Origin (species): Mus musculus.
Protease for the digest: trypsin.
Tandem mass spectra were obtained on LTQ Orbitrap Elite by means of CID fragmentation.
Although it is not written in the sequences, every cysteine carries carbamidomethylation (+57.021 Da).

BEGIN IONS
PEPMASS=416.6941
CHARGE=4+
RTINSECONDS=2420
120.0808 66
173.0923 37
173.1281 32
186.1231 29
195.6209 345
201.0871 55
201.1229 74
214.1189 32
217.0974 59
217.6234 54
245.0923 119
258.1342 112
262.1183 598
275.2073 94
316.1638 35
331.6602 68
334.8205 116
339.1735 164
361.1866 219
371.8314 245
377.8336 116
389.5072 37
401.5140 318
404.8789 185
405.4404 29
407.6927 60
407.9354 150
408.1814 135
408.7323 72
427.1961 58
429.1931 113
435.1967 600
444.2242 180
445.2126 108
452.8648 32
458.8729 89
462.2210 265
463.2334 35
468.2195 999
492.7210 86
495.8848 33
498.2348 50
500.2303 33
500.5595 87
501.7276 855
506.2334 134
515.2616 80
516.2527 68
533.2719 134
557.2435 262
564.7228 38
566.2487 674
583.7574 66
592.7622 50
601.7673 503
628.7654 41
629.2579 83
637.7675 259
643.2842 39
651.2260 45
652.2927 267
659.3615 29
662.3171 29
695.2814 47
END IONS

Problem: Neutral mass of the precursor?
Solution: A neutral mass of 1662.747 Da follows from (m/z − 1.00728) × 4.

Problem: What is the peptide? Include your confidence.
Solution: FNVTAEGDHSTDDKK (prob. 0.99)

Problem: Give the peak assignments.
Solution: 468.2195: y13 3+, 501.7276: y9 2+, 566.2487: y10 2+, 435.1967: y12 3+, 262.1183: b2, 601.7673: y11 2+, 195.6209: y3 2+, 401.5140: y11 3+, 652.2927: y12 2+, 557.2435: y10-H2O 2+, 637.7675: b12 2+, 361.1866: b3, 444.2242: b4-H2O, 506.2334: y14 3+, 533.2719: b5, 245.0923: b2-NH3, 377.8336: y10 3+, 334.8205: y9 3+, 445.2126: b4-NH3, 275.2073: y2, 492.7210: y9-H2O 2+, 629.2579: b12-NH3 2+, 515.2616: b5-H2O, 201.1229: VT internal, 120.0808: imm(F), 201.0871: AE internal, 592.7622: y11-H2O 2+, 695.2814: b13 2+, 628.7654: b12-H2O 2+, 643.2842: y12-H2O 2+, 173.0923: TA internal, 173.1281: VT-CO internal, 214.1189: NV internal, 186.1231: NV-CO internal, 662.3171: b6

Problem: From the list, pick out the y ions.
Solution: y2, y3, y9, y10, y11, y12, y13 and y14.

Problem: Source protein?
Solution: Nuclear receptor coactivator 7 (Ncoa7, Q6DFV7), residues 58 to 72.